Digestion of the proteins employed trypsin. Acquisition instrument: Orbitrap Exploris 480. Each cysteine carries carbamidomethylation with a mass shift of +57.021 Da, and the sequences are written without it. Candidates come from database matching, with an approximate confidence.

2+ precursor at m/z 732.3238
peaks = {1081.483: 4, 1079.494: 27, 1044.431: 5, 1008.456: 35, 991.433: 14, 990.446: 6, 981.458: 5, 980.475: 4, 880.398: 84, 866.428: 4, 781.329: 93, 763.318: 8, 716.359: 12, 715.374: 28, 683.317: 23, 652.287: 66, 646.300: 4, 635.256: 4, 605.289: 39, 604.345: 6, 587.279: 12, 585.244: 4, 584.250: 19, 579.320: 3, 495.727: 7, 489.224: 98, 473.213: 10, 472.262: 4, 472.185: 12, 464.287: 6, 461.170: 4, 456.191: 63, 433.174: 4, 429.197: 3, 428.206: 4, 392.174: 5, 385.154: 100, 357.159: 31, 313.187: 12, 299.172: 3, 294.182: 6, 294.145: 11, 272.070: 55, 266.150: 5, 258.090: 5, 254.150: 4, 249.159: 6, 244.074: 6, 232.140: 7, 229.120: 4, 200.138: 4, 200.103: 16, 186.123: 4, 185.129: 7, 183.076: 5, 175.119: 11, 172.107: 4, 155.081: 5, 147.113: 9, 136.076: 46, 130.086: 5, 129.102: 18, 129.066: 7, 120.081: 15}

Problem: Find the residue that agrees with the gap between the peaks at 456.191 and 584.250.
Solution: The residue mass of glutamine (Q) is 128.059, which matches the gap of 128.059.

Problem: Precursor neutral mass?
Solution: Neutral mass = 2 × (m/z − 1.00728) = 1462.633 Da.

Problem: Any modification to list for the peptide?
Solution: Yes, it has cyclisation to pyroglutamate on the N-terminus.

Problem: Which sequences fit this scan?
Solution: (-17.03)-QCIAQVEYPCGR
P(correct): 99%

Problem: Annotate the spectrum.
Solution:
136.076,immonium Y
172.107,AQ-CO internal
175.119,y1
185.129,IA internal
200.103,AQ internal
229.120,VE internal
232.140,y2
244.074,a2
258.090,PC internal
272.070,b2
299.172,AQV internal
313.187,IAQ internal
357.159,a3
385.154,b3
392.174,y3
456.191,b4
489.224,y4
495.727,y8-H2O++
584.250,b5
635.256,y5-NH3
652.287,y5
683.317,b6
763.318,y6-H2O
781.329,y6
880.398,y7
990.446,y8-H2O
991.433,y8-NH3
1008.456,y8
1079.494,y9

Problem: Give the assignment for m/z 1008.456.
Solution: m/z 1008.456 represents y8, namely the last 8 residues (QVEYPCGR), charge 1+.

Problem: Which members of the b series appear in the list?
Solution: b2, b3, b4, b5 and b6.